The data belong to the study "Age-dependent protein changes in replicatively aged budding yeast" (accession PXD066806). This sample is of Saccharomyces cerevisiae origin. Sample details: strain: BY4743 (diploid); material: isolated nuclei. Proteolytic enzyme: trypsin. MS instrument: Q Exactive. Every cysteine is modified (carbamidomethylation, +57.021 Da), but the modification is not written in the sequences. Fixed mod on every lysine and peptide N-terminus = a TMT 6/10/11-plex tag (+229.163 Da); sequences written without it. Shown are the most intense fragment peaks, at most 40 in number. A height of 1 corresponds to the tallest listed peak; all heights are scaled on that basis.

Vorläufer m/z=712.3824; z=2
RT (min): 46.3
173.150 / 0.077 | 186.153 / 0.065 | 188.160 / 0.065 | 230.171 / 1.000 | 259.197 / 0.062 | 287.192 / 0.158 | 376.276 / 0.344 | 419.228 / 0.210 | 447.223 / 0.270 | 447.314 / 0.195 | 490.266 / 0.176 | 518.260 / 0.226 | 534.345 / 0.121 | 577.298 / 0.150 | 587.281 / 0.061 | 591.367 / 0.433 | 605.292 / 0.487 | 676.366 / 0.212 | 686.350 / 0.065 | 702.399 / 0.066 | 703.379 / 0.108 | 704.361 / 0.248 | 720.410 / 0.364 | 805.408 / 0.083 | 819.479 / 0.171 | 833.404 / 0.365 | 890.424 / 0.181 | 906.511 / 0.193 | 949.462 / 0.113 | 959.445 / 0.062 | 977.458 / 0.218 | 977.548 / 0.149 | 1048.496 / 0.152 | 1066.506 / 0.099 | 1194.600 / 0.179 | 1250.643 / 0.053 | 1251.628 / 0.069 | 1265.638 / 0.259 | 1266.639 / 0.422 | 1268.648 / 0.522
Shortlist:
* GCASVEGSAK | 0.99
Chemical formula: C53[13C]8H104N14[15N]2O20S
Precursor mass error: -2.8 ppm
Explained intensity: 79%
Backbone bonds with an ion: 9 of 9
Protein: Acyl-CoA desaturase 1 (OLE1, P21147)
Protein positions: 183-192
Protein's organism: Saccharomyces cerevisiae
Observed mass: 1422.750 Da
Termini: one end was not made by the enzyme
Order not fixed by the main ion series: none
Annotation: 230.171 tag ion, 605.292 b4, 591.367 y4, 833.404 b6, 720.410 y5, 376.276 y1, 447.223 b2, 704.361 b5, 518.260 b3, 977.458 b8, 676.366 a5, 419.228 a2, 447.314 y2, 906.511 y7, 890.424 b7, 490.266 a3, 819.479 y6, 287.192 b1, 1048.496 b9, 577.298 a4, 977.548 y8, 534.345 y3, 949.462 a8, 703.379 prec-H2O 2+, 805.408 a6, 702.399 y5-H2O, 686.350 b5-H2O, 959.445 b8-H2O, 259.197 a1, 587.281 b4-H2O